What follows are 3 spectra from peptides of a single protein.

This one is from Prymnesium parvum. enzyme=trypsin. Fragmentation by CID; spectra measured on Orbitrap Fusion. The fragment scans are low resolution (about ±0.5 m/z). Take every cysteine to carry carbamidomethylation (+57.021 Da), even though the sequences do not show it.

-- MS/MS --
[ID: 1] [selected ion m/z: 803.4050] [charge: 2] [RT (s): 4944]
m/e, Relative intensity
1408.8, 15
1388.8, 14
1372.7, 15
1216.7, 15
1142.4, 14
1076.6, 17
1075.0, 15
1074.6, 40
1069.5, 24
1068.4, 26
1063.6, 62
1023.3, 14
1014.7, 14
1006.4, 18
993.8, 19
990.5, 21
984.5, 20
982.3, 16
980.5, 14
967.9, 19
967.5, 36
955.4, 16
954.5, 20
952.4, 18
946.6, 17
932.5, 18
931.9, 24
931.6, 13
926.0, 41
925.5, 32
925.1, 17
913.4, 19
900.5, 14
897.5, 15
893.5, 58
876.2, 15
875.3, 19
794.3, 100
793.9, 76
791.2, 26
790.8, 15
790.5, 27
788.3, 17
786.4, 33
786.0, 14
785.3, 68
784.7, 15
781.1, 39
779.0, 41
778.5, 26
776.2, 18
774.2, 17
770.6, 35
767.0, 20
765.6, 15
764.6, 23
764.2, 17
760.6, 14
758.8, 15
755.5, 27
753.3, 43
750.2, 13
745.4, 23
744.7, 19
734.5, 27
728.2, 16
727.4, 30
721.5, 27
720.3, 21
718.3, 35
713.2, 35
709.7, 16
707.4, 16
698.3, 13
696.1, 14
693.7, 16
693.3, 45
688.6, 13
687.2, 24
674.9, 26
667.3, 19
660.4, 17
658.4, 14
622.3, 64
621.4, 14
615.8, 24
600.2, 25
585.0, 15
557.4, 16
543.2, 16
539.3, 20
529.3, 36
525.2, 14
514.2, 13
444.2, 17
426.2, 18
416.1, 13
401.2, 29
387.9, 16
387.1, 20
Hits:
  AVSDGLGLEAAGM[Oxidation]SLAK (confidence 99%)
What each peak is:
y6+	622.3
y7+	693.3
y9+	893.5
y10+	1006.4
y11+	1063.6
y14++	674.9
y15++	718.3
b6+	543.2
b7+	600.2
b10+	913.4
b11+	984.5
b15+	1388.8
y4-NH3+	401.2
b6-H2O+	525.2
prec-H2O++	794.3

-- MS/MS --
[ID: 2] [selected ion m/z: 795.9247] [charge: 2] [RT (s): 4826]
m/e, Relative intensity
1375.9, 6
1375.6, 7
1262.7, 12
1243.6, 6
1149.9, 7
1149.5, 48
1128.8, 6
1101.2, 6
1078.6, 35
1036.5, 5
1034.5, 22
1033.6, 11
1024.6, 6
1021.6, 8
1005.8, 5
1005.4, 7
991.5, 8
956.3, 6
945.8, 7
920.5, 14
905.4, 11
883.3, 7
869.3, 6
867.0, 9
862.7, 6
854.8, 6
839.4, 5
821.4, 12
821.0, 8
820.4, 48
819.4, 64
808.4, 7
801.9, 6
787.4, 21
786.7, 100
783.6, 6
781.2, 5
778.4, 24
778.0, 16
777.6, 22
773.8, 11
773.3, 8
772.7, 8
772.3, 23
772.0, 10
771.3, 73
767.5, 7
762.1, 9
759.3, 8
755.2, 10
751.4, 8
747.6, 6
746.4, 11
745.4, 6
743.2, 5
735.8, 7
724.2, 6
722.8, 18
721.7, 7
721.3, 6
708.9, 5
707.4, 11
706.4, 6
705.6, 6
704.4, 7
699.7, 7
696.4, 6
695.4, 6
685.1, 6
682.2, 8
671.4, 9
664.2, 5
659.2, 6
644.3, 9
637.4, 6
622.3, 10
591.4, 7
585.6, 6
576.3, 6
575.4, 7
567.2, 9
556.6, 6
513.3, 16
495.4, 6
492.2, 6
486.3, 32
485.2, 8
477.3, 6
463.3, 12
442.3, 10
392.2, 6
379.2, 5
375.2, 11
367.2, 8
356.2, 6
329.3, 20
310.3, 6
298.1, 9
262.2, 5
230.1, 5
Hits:
  SQLIAGTNVMLATGSK (confidence 99%)
What each peak is:
y4+	392.2
y5+	463.3
y7+	707.4
y9+	920.5
y10+	1021.6
y11+	1078.6
y12+	1149.5
y12++	575.4
y13+	1262.7
b3+	329.3
b4+	442.3
b5+	513.3
b7+	671.4
y4-NH3+	375.2
b5-H2O+	495.4
b8-H2O+	767.5
prec-H2O++	786.7

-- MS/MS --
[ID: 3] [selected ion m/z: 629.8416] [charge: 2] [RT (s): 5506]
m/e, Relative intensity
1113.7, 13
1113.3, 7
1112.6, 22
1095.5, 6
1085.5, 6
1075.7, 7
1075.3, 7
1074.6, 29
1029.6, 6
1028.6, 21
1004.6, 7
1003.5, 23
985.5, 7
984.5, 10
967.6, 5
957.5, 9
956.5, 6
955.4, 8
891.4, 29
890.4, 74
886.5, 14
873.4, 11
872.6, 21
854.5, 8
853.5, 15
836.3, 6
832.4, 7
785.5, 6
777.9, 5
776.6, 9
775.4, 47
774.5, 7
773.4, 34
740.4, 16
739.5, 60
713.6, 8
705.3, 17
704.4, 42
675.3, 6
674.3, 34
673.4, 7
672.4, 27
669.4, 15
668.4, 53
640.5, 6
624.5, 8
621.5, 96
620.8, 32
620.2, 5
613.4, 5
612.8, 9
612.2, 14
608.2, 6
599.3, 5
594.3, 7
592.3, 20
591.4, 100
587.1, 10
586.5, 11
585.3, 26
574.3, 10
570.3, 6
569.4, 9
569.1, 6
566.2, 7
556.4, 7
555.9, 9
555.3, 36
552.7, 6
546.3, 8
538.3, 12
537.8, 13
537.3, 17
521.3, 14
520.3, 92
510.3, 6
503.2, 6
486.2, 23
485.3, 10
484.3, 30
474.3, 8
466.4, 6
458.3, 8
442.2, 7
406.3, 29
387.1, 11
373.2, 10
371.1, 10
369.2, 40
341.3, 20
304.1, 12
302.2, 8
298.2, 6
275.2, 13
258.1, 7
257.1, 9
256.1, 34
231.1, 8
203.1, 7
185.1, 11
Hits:
  LAALDALANMQK (confidence 99%)
What each peak is:
y2+	275.2
y3+	406.3
y4+	520.3
y5+	591.4
y6+	704.4
y7+	775.4
y8+	890.4
y9+	1003.5
y10+	1074.6
y10++	537.8
b2+	185.1
b3+	256.1
b4+	369.2
b5+	484.3
b6+	555.3
b7+	668.4
b8+	739.5
b9+	853.5
b10+	984.5
b11+	1112.6
y4-NH3+	503.2
y5-NH3+	574.3
b5-H2O+	466.4
b6-H2O+	537.3
b10-NH3+	967.6
b11-NH3+	1095.5
a4+	341.3
a7+	640.5
prec-H2O++	620.8
b5+ 13C	485.3
y4+ 13C	521.3
y5+ 13C	592.3
b7+ 13C	669.4
y6+ 13C	705.3
b8+ 13C	740.4
y7+ 13C	776.6
b9+ 13C	854.5
y8+ 13C	891.4
y9+ 13C	1004.6

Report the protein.
FAD/NAD(P)-binding domain-containing protein (AB1Y20_016055, A0AB34K2N0).

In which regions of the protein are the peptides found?
SQLIAGTNVMLATGSK (194-209), AVSDGLGLEAAGMSLAK (374-390), LAALDALANMQK (587-598).

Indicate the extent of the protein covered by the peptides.
Covered: 45 of 666 residues = 7%.